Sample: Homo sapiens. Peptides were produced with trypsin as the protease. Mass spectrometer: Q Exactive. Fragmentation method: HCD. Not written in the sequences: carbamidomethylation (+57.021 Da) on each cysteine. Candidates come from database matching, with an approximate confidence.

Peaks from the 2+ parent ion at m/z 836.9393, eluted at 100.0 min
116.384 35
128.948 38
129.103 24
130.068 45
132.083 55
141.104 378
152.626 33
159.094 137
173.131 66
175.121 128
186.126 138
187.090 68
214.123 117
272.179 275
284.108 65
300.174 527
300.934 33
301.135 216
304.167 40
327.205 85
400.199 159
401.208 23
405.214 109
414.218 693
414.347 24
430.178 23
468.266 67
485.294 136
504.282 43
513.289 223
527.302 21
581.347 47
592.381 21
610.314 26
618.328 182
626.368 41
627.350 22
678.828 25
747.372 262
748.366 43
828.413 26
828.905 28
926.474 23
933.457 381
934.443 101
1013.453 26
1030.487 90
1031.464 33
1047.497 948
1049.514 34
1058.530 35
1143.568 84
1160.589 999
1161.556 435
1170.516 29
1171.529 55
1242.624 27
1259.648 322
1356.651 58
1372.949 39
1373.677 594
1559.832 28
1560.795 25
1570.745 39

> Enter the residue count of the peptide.
The peptide is 13 residues long.

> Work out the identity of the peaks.
y(1) 175.121; y(2) 304.167; y(3) 405.214; y(4) 504.282; y(5) 618.328; y(6) 747.372; y(7) 933.457; y(8) 1047.497; y(9) 1160.589; y(10) 1259.648; y(11) 1373.677; b(2) 300.174; b(3) 414.218; b(4) 513.289; b(5) 626.368; y(8)-17 1030.487; y(9)-17 1143.568; y(10)-17 1242.624; y(11)-17 1356.651; y(11)-17^2+ 678.828; a(2) 272.179; a(4) 485.294; precursor-17^2+ 828.413; internal NV-28 186.126; internal NV 214.123; internal WN 301.135; internal NVI 327.205; internal NWE 430.178; imm. W 159.094

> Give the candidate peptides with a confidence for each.
IWNVINWENVTER, very strong

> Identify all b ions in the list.
b2, b3, b4 and b5.